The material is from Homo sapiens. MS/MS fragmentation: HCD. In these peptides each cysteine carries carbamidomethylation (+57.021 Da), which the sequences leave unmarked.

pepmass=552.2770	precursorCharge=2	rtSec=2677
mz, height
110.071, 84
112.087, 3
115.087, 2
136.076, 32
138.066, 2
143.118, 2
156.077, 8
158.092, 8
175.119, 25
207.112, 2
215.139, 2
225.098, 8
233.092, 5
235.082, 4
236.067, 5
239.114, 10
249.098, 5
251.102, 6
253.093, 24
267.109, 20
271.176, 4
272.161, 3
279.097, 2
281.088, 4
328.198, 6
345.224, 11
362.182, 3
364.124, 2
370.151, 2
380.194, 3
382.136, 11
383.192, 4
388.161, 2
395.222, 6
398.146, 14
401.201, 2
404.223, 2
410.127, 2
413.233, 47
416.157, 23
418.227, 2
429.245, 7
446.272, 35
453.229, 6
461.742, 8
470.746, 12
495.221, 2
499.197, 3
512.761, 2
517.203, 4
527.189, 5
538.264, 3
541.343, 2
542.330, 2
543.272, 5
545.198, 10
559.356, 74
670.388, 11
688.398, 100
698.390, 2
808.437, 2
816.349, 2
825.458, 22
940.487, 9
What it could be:
1) YDHEITGLR, probability 99%
Modified residues: none; Molecular formula: C48H74N14O16; Calculated mass: 1102.5407 Da; Bond coverage: 8 of 8; Organism: Homo sapiens; Neutral mass: 1102.539 Da
Explained peaks: 110.071: imm H; 112.087: imm R-NH3; 136.076: imm Y; 158.092: y1-NH3+; 175.119: y1+; 215.139: IT internal; 225.098: DH-CO internal; 239.114: HE-CO internal; 249.098: HE-H2O internal; 251.102: a2+; 253.093: DH internal; 267.109: HE internal; 271.176: y2-NH3+; 272.161: ITG internal; 279.097: b2+; 328.198: y3-NH3+; 345.224: y3+; 362.182: HEI-H2O internal; 364.124: DHE-H2O internal; 380.194: HEI internal; 382.136: DHE internal; 388.161: a3+; 398.146: b3-H2O+; 401.201: EITG internal; 404.223: y7-H2O++; 413.233: y7++; 416.157: b3+; 429.245: y4-NH3+; 446.272: y4+; 461.742: y8-H2O++; 470.746: y8++; 495.221: DHEI internal; 517.203: a4+; 527.189: b4-H2O+; 541.343: y5-H2O+; 542.330: y5-NH3+; 543.272: precursor-H2O++; 545.198: b4+; 559.356: y5+; 670.388: y6-H2O+; 688.398: y6+; 808.437: y7-NH3+; 816.349: b7+; 825.458: y7+; 940.487: y8+